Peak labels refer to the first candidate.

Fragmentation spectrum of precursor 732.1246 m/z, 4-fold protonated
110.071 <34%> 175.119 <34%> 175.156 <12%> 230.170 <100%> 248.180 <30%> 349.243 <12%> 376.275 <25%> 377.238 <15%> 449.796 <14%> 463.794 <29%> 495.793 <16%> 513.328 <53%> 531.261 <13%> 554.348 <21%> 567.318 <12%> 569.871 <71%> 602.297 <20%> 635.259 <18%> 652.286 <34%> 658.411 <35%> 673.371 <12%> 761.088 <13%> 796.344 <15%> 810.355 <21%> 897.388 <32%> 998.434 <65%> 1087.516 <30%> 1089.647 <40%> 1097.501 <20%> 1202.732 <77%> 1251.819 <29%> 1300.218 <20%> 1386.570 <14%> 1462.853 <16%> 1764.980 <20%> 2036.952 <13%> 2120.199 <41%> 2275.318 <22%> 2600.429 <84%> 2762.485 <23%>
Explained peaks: y1 +R at 175.119; y5 at 652.286; y7 +GT at 810.355; y8 +S at 897.388; y9 +T at 998.434; y10 +V at 1097.501; y12 +C[+57.0215]E at 1386.570; b5++ at 495.793; b6 +V at 1089.647; b7 +L at 1202.732; b8++ +L at 658.411; b11+++ +HSC[+57.0215] at 567.318; y5-NH3 at 635.259; y20-H2O++ at 1087.516; b8-CH4SO at 1251.819; b12-CH4SO at 1764.980; immonium H at 110.071; intact tag at 230.170
Putative peptide: [+229.1629]-M[+15.9949]K[+229.1629]ANAVLLHSC[+57.0215]EVTSGTPGC[+57.0215]YR
Reliability: 0.99
PTMs: a TMT 6/10/11-plex tag on the N-terminus, oxidation on M1, a TMT 6/10/11-plex tag on K2, carbamidomethylation on C11 and carbamidomethylation on C20 | Theoretical neutral mass: 2924.4712 Da | Explained intensity: 52% | Measured neutral mass: 2924.469 Da | Order taken from the database: M1-A5, H9-S10, G16-T17, P18-Y21

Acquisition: Protease for the digest: trypsin. The instrument used was Orbitrap Fusion Lumos.